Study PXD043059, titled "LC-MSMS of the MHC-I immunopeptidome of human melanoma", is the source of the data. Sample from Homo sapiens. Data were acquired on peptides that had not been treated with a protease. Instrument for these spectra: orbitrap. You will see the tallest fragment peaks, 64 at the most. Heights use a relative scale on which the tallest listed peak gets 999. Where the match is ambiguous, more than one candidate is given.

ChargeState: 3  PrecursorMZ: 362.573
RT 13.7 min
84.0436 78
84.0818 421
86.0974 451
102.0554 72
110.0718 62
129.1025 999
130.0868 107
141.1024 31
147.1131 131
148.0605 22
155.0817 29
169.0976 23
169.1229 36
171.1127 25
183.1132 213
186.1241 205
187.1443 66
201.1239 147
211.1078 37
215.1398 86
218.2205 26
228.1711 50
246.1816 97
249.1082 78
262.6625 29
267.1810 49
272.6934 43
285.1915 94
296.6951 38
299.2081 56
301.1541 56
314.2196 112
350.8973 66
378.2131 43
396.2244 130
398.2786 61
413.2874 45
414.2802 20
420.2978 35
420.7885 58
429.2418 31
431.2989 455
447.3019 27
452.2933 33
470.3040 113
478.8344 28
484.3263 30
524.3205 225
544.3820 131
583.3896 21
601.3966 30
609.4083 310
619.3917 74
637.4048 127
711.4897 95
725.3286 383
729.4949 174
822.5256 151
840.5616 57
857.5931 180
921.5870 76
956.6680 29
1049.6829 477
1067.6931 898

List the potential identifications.
* EVKGKIGKVK: near certain, 99%

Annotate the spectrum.
y1 at 147.1131; y2 at 246.1816; y4 at 431.2989; y5 at 544.3820; y5++ at 272.6934; y7 at 729.4949; y8 at 857.5931; y9 at 956.6680; y9++ at 478.8344; b9++ at 470.3040; y1-H2O at 129.1025; y1-NH3 at 130.0868; y2-H2O at 228.1711; y4-H2O at 413.2874; y8-NH3 at 840.5616; y8-NH3++ at 420.7885; b2-H2O at 211.1078; b4-H2O at 396.2244; b5-H2O at 524.3205; b5-H2O++ at 262.6625; b6-H2O at 637.4048; b8-H2O at 822.5256; b9-H2O at 921.5870; a1 at 102.0554; a2 at 201.1239; internal-VKG at 285.1915; internal-GKI at 299.2081; internal-KGK at 314.2196; internal-IGKV at 398.2786; immonium E-H2O at 84.0436; immonium K-NH3 at 84.0818; immonium L/I at 86.0974